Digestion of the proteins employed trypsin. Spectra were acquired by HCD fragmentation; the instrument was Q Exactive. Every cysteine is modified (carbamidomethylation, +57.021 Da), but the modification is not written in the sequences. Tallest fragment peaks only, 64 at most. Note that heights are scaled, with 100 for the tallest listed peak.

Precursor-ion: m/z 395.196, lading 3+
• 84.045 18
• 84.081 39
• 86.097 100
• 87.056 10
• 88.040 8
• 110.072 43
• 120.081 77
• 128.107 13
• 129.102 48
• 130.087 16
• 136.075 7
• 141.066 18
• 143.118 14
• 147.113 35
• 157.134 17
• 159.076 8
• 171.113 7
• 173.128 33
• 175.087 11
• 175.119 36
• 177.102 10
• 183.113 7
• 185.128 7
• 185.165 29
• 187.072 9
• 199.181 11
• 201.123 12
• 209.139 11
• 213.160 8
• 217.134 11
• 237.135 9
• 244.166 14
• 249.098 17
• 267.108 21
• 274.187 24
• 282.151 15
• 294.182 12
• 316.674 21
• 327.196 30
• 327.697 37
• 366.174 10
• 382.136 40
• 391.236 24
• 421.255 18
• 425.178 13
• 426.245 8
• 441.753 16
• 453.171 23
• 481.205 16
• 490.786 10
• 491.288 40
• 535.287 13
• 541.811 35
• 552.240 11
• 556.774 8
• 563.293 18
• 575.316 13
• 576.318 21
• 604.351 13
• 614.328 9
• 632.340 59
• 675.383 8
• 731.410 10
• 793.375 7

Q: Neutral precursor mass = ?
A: Subtract 1.00728 from the m/z and multiply the result by 3: 1182.566 Da.

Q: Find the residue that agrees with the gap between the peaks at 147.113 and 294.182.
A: The gap is 147.069, which matches phenylalanine (F), residue mass 147.068.

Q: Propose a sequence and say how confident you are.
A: ADEHVPGSPFK
How sure: 0.99
Alternatives: n/a

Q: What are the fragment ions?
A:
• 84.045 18 imm E-H2O
• 84.081 39 imm K-NH3
• 86.097 100 ?
• 87.056 10 ?
• 88.040 8 imm D
• 110.072 43 imm H
• 120.081 77 imm F
• 128.107 13 ?
• 129.102 48 y1-H2O
• 130.087 16 y1-NH3
• 136.075 7 ?
• 141.066 18 ?
• 143.118 14 ?
• 147.113 35 y1
• 157.134 17 ?
• 159.076 8 a2
• 171.113 7 ?
• 173.128 33 ?
• 175.087 11 ?
• 175.119 36 ?
• 177.102 10 ?
• 183.113 7 ?
• 185.128 7 ?
• 185.165 29 ?
• 187.072 9 b2
• 199.181 11 ?
• 201.123 12 ?
• 209.139 11 ?
• 213.160 8 ?
• 217.134 11 ?
• 237.135 9 ?
• 244.166 14 ?
• 249.098 17 ?
• 267.108 21 ?
• 274.187 24 ?
• 282.151 15 ?
• 294.182 12 y2
• 316.674 21 y6++
• 327.196 30 ?
• 327.697 37 ?
• 366.174 10 ?
• 382.136 40 internal DEH
• 391.236 24 y3
• 421.255 18 ?
• 425.178 13 a4
• 426.245 8 ?
• 441.753 16 ?
• 453.171 23 b4
• 481.205 16 internal DEHV
• 490.786 10 ?
• 491.288 40 ?
• 535.287 13 y5
• 541.811 35 ?
• 552.240 11 b5
• 556.774 8 y10++
• 563.293 18 ?
• 575.316 13 ?
• 576.318 21 ?
• 604.351 13 ?
• 614.328 9 y6-H2O
• 632.340 59 y6
• 675.383 8 ?
• 731.410 10 y7
• 793.375 7 ?

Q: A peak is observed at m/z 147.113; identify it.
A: Peak m/z 147.113 -> y1: the last residue (K), charge 1+.

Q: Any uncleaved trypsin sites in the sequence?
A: No missed sites.

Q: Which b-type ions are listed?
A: b2, b4 and b5.

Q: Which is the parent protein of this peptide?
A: Calponin-homology (CH) domain-containing protein (NEMVEDRAFT_v1g239614, A7RNL3), residues 2854 to 2864.